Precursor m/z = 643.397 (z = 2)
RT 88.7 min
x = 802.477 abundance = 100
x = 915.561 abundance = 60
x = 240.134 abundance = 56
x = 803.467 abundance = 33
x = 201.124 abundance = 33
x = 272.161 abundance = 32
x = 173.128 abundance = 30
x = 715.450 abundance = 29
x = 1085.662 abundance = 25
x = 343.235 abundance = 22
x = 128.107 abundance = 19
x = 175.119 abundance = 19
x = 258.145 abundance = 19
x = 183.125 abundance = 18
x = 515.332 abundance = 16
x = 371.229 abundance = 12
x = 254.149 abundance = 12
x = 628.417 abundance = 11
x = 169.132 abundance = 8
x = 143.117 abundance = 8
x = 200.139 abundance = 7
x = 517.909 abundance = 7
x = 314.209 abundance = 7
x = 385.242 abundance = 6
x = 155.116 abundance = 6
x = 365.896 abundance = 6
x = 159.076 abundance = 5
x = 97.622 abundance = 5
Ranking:
- VTGLLSSLLNIR [very strong, 99%]
PTMs: none; Chemical formula: C57H104N16O17; Monoisotopic mass: 1284.7765 Da; Backbone bonds with an ion: 8 of 11; Protein: DegV domain-containing protein SP_1112 (SP_1112, Q97QT7); Residues: 175-186; Observed mass: 1284.779 Da
Identified fragments: {"TG internal": 159.08, "a(2)": 173.13, "y(1)": 175.12, "b(2)": 201.12, "b(3)-H2O": 240.13, "TGL-H2O internal": 254.15, "b(3)": 258.15, "TGL internal": 272.16, "LLS internal": 314.21, "a(4)": 343.24, "b(4)": 371.23, "TGLL internal": 385.24, "y(4)": 515.33, "y(5)": 628.42, "y(6)": 715.45, "y(7)": 802.48, "y(8)": 915.56, "y(10)": 1085.66}

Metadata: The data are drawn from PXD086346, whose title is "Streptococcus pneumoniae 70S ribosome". The specimen is from Streptococcus pneumoniae TIGR4. Purified 70S ribosomes were lysed in LDS buffer with nuclease. 20 µg of protein was run partway into a 10% Bis-Tris gel and Coomassie stained. Each lane was cut into three slices and digested with trypsin. LC-MS/MS on a Q Exactive HF. Sample conditions: strain: TIGR4; material: purified 70S ribosome; genotype: wild type; extract: in-gel trypsin digest, three gel slices. Cleaved with trypsin. Spectra from Q Exactive HF.